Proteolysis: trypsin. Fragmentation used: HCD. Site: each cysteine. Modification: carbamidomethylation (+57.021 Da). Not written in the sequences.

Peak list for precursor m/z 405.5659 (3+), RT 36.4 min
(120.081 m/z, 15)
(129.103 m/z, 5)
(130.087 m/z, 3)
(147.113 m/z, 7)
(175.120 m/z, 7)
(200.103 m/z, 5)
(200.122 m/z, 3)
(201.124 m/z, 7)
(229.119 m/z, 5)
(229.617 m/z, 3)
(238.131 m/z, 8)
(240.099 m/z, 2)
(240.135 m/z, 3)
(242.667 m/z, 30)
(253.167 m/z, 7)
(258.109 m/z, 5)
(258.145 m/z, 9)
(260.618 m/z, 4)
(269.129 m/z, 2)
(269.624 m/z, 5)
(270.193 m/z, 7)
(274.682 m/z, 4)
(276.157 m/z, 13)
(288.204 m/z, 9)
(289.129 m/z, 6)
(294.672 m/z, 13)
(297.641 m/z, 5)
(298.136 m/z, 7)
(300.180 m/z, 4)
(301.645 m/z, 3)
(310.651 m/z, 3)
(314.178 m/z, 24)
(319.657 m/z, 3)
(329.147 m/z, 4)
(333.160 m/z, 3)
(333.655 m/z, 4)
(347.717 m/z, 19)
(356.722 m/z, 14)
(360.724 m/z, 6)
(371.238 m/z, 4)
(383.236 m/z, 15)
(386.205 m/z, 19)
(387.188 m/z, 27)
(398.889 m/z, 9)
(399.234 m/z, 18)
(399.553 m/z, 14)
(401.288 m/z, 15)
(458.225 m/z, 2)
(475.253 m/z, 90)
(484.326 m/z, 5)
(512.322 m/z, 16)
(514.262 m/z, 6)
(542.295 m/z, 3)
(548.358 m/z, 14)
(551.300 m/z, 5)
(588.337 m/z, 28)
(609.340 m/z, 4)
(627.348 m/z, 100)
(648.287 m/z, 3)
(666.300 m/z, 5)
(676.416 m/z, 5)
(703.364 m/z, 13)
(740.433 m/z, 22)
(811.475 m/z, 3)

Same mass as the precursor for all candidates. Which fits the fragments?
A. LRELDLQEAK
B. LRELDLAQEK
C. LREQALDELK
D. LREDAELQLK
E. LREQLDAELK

Selected: B, LRELDLAQEK.

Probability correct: 0.99
Marked peaks:
129.103 → y1-H2O
130.087 → y1-NH3
147.113 → y1
200.103 → internal-AQ
200.122 → b3++
201.124 → internal-LD-CO
229.119 → internal-LD
229.617 → y4-NH3++
238.131 → y4++
240.099 → internal-QE-H2O
253.167 → b2-NH3
258.109 → internal-QE
258.145 → y2-H2O
270.193 → b2
276.157 → y2
294.672 → y5++
314.178 → b5++
329.147 → internal-AQE
371.238 → a3
386.205 → y3-H2O
387.188 → y3-NH3
399.234 → b3
458.225 → y4-NH3
475.253 → y4
484.326 → a4
512.322 → b4
514.262 → internal-RELD
542.295 → y9-H2O++
551.300 → y9++
588.337 → y5
609.340 → b5-H2O
627.348 → b5
703.364 → y6
740.433 → b6
811.475 → b7